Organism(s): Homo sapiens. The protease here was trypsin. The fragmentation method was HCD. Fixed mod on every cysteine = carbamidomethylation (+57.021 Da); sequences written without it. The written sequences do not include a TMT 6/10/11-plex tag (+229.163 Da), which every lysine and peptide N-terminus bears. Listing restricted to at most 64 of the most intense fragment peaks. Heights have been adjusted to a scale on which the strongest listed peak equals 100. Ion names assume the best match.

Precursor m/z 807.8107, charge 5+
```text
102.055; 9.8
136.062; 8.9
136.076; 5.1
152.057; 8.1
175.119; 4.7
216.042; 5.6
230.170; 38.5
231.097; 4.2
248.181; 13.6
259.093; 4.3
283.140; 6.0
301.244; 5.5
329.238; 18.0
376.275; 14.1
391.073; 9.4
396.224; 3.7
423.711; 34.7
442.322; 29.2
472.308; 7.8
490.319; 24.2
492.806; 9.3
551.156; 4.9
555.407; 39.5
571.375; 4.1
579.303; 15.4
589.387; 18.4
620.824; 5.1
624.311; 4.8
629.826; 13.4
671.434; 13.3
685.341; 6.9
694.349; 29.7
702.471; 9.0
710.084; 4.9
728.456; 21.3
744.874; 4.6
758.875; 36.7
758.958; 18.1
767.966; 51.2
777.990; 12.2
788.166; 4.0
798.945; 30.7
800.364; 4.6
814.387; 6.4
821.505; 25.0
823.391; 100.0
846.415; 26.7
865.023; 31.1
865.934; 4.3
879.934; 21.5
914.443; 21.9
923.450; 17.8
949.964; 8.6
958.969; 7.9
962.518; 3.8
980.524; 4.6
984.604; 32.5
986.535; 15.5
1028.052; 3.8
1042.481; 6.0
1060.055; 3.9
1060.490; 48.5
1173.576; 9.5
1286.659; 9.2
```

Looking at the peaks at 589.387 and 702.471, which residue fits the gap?
The gap amounts to 113.084; the matching residue is leucine or isoleucine (L/I) at residue mass 113.084.

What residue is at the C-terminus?
That is lysine (K).

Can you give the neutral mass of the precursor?
With 1.00728 as the proton mass, (m/z − 1.00728) × 5 = 4034.017 Da.

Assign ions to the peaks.
376.275	y1
490.319	y2
589.387	y3
702.471	y4
984.604	y7
492.806	y7 2+
671.434	y8 2+
728.456	y9 2+
777.990	y10 2+
821.505	y11 2+
865.023	y12 2+
986.535	y13 2+
1060.055	y14 2+
846.415	b5
423.711	b5 2+
579.303	b8 2+
629.826	b9 2+
694.349	b10 2+
758.875	b11 2+
823.391	b12 2+
879.934	b13 2+
923.450	b14 2+
958.969	b15 2+
472.308	y2-H2O
571.375	y3-H2O
1028.052	y14-CH4SO 2+
620.824	b9-H2O 2+
685.341	b10-H2O 2+
814.387	b12-H2O 2+
914.443	b14-H2O 2+
949.964	b15-H2O 2+
231.097	internal TE
259.093	internal EE
283.140	internal PGQ
391.073	internal M(ox)Y(ph)
396.224	internal PGQL
102.055	immonium E
136.076	immonium Y
216.042	immonium Y(ph)
230.170	tag ion

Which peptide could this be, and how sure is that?
  SREEDPTLTEEEISAM(ox)Y(ph)SSVNKPGQLVNK, high

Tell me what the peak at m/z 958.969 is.
What appears at m/z 958.969 is b15 2+, namely the first 15 residues (SREEDPTLTEEEISA), charge 2+.

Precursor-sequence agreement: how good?
Calculated m/z 807.8106 implies an error of +0.2 ppm.